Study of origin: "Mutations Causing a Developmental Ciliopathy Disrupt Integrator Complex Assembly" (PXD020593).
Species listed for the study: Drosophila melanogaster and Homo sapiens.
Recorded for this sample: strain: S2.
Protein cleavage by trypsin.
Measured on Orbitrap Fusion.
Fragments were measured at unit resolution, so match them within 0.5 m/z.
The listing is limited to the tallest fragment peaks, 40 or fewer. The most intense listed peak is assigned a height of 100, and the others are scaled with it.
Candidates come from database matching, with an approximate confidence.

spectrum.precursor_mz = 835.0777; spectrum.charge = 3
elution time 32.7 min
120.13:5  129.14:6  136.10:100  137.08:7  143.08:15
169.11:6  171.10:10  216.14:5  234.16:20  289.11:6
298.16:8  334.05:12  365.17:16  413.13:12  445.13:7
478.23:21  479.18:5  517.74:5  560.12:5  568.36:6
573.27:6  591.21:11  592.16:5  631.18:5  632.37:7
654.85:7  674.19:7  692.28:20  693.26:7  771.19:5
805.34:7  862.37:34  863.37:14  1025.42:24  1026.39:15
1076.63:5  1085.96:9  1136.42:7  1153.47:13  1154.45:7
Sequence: GIYPAEDFNNTQQYGLTILMSK
Est. probability: 0.99
Other contenders: -
Modifications: none | Chemical formula: C112H171N27O36S | Calculated mass: 2502.2101 Da | Precursor mass error: +0.5 ppm | Intensity explained: 83% | Bonds covered: 12 of 21 | Protein match: Mitotic spindle assembly checkpoint protein MAD2A (mad2, Q9VRQ2) | Location: 36-57 | Organism: Drosophila melanogaster | Stretches of unproven order: G1-I2, P4-E6, D7-Q12, S21-K22
Fragment ions:
136.10: imm Y
143.08: a2
171.10: b2
234.16: y2
334.05: b3
365.17: y3
413.13: b4-18
478.23: y4
479.18: y4 iso1
573.27: y5-18
591.21: y5
592.16: y5 iso1
631.18: b6
632.37: y11-18(2+)
674.19: y6-18
692.28: y6
693.26: y6 iso1
805.34: y7
862.37: y8
863.37: y8 iso1
1025.42: y9
1026.39: y9 iso1
1085.96: y19(2+)
1136.42: y10-17
1153.47: y10
1154.45: y10 iso1